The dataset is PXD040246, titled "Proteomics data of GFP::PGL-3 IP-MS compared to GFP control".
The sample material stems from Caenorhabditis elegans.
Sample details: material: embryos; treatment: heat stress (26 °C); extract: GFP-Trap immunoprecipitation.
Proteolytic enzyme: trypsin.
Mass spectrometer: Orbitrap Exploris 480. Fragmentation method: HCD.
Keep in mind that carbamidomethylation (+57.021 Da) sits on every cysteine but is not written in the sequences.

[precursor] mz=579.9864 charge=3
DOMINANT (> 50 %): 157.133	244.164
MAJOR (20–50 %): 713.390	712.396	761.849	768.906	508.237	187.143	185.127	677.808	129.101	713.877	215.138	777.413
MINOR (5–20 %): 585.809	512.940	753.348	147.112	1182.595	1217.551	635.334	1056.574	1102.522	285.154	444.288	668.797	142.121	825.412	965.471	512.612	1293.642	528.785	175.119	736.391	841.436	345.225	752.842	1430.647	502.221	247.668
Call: ALQGVVNSKEPGQSVPK, 0.99
Modifications: none | Calculated monoisotopic mass: 1736.9421 Da | Matched intensity: 54% | Backbone bonds with an ion: 9 of 16 | Protein: Cullin-2 (cul-2, Q17390) | Protein positions: 404-420 | Species: Caenorhabditis elegans
Assignments: {"a2": 157.133, "y2": 244.164, "y14 2+": 713.390, "y7": 712.396, "y15-NH3 2+": 768.906, "b2": 185.127, "y1-H2O": 129.101, "y15 2+": 777.413, "y11 2+": 585.809, "y1": 147.112, "y12 2+": 635.334, "int. QGV": 285.154, "y10 2+": 528.785, "y8": 841.436}